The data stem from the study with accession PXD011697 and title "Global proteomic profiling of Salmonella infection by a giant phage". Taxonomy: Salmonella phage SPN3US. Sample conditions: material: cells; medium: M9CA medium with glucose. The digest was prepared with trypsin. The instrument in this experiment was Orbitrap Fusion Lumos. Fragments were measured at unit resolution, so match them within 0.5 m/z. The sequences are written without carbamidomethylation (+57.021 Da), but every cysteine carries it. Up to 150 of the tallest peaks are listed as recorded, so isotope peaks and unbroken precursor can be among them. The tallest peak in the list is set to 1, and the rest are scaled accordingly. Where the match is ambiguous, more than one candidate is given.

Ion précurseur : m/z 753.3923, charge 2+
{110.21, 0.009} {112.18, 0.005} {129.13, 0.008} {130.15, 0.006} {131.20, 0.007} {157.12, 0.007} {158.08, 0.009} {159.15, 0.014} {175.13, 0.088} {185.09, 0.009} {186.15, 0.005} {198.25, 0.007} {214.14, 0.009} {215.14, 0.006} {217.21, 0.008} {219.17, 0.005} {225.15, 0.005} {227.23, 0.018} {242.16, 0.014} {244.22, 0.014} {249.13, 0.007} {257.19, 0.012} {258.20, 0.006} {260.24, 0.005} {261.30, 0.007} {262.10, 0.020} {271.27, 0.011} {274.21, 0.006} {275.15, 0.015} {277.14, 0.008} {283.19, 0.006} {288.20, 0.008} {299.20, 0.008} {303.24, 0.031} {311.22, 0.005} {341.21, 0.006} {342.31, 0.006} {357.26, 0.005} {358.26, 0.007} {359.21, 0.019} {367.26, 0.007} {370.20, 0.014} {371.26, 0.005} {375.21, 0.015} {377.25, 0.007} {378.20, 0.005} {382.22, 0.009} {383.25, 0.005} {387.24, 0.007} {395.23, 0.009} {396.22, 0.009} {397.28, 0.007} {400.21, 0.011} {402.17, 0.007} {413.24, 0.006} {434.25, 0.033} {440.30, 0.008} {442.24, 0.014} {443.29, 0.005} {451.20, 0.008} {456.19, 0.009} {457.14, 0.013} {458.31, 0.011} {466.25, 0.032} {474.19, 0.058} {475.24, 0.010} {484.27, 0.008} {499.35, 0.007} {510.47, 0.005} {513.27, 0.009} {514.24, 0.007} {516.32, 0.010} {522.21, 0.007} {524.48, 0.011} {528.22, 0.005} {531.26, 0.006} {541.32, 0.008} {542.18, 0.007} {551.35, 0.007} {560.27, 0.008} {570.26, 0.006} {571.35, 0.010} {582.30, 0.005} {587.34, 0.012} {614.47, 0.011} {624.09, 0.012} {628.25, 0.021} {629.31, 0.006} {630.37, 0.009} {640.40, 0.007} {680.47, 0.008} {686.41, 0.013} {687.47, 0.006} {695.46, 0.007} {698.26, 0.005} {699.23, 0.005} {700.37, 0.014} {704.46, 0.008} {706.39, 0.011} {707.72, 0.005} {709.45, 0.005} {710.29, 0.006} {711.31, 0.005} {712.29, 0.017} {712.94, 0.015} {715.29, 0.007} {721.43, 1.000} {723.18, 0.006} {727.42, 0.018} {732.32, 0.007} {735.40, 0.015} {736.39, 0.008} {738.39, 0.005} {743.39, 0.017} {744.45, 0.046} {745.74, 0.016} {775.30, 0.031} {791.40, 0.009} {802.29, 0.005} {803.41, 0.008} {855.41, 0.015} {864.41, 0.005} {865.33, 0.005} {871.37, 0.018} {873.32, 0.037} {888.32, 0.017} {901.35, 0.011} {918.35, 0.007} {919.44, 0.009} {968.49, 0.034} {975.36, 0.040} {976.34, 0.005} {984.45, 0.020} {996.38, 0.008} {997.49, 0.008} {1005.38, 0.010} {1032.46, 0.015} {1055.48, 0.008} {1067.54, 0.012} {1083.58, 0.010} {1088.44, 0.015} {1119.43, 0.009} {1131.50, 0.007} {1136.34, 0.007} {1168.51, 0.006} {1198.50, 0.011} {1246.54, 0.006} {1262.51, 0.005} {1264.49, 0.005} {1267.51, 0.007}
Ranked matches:
1. SRDDLQSVM[Oxidation]ALVR 90%
PTMs: oxidation on M9
Chemical formula: C61H108N20O22S
Explained intensity: 9%
Residues whose order the peaks leave open: S1-D4, L5-V12
What each peak is: 175.13 [y1], 474.19 [b4], 475.24 [b4 13C], 744.45 [parent-H2O^2], 873.32 [a8]